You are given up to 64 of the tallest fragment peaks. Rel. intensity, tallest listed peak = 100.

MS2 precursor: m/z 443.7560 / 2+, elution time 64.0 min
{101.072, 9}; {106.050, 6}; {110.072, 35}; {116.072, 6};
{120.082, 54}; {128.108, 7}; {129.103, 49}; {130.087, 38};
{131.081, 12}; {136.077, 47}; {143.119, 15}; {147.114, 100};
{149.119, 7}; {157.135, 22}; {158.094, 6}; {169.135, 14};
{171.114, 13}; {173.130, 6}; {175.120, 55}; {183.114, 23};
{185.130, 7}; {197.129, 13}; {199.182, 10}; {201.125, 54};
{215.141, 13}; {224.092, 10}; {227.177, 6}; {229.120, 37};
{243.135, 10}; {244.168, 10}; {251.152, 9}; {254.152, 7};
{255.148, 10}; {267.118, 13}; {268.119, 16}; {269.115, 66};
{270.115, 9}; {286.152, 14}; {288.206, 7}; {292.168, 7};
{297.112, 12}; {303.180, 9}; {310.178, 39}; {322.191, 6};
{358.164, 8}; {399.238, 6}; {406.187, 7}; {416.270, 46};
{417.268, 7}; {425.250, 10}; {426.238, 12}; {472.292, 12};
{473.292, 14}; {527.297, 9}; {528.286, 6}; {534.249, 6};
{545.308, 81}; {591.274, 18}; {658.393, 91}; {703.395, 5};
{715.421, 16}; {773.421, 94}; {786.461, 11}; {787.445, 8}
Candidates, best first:
  LDIEIQR (near certain, 99%)
PTMs: none; Calculated mass: 885.4920 Da; Error: +6.2 ppm; Share of listed intensity explained: 34%; Bond coverage: 5 of 6; From protein: RNA helicase (101746250, A0A8R2AN10); Protein positions: 61-67; Observed mass: 885.497 Da
Peak identities:
- y1, 175.12
- y2, 303.18
- y4, 545.31
- y5, 658.39
- y6, 773.42
- b2, 229.12
- y1-NH3, 158.09
- y2-NH3, 286.15
- y3-NH3, 399.24
- y4-H2O, 527.30
- y4-NH3, 528.29
- a2, 201.13
- int DIE, 358.16
- immonium Q, 101.07

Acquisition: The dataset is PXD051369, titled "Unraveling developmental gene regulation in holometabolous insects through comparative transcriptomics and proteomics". Sampled organism(s): Bombyx mori. Sample conditions: material: whole animal; time: egg, freshly laid (white); stage: egg. Peptides were produced with trypsin as the protease. MS/MS on Orbitrap Exploris 480, fragmentation by HCD.